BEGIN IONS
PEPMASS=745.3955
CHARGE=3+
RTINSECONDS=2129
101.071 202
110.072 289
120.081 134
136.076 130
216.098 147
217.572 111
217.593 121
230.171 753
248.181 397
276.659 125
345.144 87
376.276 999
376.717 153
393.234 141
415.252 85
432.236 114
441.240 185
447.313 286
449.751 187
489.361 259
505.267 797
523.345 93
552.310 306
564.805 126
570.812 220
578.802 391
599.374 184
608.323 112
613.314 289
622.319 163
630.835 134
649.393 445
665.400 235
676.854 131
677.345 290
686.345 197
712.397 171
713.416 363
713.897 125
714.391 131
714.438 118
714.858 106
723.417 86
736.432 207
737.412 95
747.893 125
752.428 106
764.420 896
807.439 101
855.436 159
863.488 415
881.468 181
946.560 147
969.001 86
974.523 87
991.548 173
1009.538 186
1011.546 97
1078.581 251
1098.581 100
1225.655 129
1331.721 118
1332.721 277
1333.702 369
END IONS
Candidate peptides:
  (tmt)-GQHLSEQFSQVN(deam)C(cam)LK(tmt) (prob. 0.99)
PTMs: a TMT 6/10/11-plex tag on the N-terminus, deamidation on N12, carbamidomethylation on C13 and a TMT 6/10/11-plex tag on K15
Monoisotopic mass: 2233.1567 Da
Backbone bonds with an ion: 13 of 14
Protein match: Glutathione S-transferase theta-2 (Gstt2, P30713)
Position in protein: 38-52
Taxon: Rattus norvegicus
Fragment annotation:
imm Q	101.071
imm H	110.072
imm F	120.081
int SQ	216.098
tag ion	230.171
b3^2	276.659
int SEQ	345.144
y1	376.276
b5^2	376.717
b2	415.252
b6-H2O^2	432.236
b6^2	441.240
y2	489.361
b7^2	505.267
b3	552.310
b8^2	578.802
b9^2	622.319
y3	649.393
b4	665.400
b10^2	686.345
b5	752.428
y4	764.420
y5	863.488
b6	881.468
y6-NH3	974.523
y6	991.548
b7	1009.538
y7	1078.581
y8	1225.655

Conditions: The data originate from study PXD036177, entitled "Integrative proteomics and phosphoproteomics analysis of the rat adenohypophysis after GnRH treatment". The sample was obtained from Rattus norvegicus. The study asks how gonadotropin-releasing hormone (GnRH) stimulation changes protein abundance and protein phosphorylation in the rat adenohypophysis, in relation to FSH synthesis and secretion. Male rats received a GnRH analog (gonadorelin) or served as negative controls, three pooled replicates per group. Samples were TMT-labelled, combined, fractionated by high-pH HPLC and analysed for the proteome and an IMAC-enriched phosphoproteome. Sample details: material: adenohypophysis; multiplexed conditions: negative control and GnRH (gonadorelin) treated. The proteins had been digested by trypsin. Which instrument and fragmentation? Q Exactive HF and HCD.